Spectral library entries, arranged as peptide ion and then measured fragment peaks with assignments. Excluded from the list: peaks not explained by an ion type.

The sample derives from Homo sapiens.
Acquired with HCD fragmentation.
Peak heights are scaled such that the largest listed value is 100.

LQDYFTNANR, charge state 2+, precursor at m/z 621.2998
120.08:10 (imm. F)
136.08:10 (imm. Y)
175.12:11 (y1)
225.12:24 (b2-NH3)
242.15:30 (b2)
244.09:14 (QD internal)
272.14:4 (y2-NH3)
289.16:5 (y2)
340.15:9 (b3-NH3)
357.18:22 (b3)
360.20:7 (y3)
457.22:6 (y4-NH3)
474.24:15 (y4)
558.27:5 (y5-NH3)
575.29:43 (y5)
705.34:13 (y6-NH3)
722.36:52 (y6)
885.42:48 (y7)
982.44:5 (y8-H2O)
983.43:10 (y8-NH3)
1000.45:100 (y8)
1111.48:11 (y9-NH3)
Chance of being right: 99%